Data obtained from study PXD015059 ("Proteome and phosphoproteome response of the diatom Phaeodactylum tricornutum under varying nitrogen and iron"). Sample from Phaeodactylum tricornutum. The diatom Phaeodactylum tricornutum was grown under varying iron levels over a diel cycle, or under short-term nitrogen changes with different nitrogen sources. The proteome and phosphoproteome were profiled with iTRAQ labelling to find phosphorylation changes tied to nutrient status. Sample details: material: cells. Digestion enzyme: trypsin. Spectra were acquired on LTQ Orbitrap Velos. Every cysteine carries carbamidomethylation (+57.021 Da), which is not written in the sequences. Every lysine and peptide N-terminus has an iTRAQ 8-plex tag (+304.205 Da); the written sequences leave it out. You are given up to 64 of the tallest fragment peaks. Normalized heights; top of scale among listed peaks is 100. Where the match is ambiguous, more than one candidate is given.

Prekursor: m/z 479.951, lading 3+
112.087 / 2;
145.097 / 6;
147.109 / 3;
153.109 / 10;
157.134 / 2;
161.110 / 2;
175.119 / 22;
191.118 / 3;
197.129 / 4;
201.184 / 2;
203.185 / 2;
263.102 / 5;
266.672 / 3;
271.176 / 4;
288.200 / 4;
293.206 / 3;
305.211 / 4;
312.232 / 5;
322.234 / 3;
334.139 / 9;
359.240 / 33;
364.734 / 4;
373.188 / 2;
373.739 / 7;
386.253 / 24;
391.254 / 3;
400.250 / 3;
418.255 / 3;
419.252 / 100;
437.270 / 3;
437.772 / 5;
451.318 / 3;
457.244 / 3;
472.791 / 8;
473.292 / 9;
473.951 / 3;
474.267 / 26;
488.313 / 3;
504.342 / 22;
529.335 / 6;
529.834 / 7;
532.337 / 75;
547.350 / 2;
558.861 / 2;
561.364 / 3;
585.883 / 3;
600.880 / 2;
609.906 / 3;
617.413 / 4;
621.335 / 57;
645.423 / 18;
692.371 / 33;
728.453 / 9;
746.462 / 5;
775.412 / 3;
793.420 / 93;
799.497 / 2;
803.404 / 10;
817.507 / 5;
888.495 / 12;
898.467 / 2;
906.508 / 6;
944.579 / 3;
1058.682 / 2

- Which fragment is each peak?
  419.252  b1
793.420  y7
532.337  b2
621.335  y5
359.240  y3
692.371  y6
474.267  y4
504.342  a2
175.119  y1
645.423  b3
888.495  y8-H2O
334.139  AFD internal
728.453  b4-H2O
906.508  y8
817.507  b5
263.102  FD internal
288.200  y2
305.211  cleaved tag
271.176  y2-NH3
473.951  precursor-H2O^3
457.244  y4-NH3
775.412  y7-H2O
112.087  immonium R-NH3
799.497  b5-H2O

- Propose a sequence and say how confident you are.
  NLLTAFDALR - very strong